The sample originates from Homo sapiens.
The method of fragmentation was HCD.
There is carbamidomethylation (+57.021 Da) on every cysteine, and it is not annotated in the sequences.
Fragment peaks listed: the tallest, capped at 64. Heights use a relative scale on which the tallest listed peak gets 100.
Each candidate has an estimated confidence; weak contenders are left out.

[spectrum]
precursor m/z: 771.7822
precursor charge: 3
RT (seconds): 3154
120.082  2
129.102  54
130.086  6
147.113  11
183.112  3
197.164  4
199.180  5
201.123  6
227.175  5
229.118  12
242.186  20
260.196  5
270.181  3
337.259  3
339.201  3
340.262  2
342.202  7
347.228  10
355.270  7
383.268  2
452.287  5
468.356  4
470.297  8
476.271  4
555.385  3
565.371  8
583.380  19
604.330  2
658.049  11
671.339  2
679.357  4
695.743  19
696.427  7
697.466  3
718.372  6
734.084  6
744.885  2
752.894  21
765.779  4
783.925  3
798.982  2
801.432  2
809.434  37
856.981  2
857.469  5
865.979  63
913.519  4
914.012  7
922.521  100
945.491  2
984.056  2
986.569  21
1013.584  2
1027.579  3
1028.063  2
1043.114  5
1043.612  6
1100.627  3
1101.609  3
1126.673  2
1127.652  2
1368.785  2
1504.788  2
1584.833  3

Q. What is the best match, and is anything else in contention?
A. LDLKLIIFQQRQVNQESLK
ID confidence: 99%

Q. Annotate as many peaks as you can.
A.
147.113: y1
260.196: y2
347.228: y3
476.271: y4
604.330: y5
718.372: y6
945.491: y8
1101.609: y9
679.357: y11²⁺
1504.788: y12
752.894: y12²⁺
809.434: y13²⁺
865.979: y14²⁺
922.521: y15²⁺
986.569: y16²⁺
658.049: y16³⁺
1043.114: y17²⁺
695.743: y17³⁺
1100.627: y18²⁺
734.084: y18³⁺
229.118: b2
342.202: b3
470.297: b4
583.380: b5
984.056: b16²⁺
1027.579: b17²⁺
129.102: y1-H2O
130.086: y1-NH3
242.186: y2-H2O
856.981: y14-H2O²⁺
857.469: y14-NH3²⁺
913.519: y15-H2O²⁺
914.012: y15-NH3²⁺
452.287: b4-H2O
565.371: b5-H2O
201.123: a2
555.385: a5
765.779: precursor-H2O³⁺
199.180: int. LI-CO
227.175: int. LI
340.262: int. LII
355.270: int. LKL
468.356: int. LKLI
120.082: imm. F
1043.612: y17²⁺+i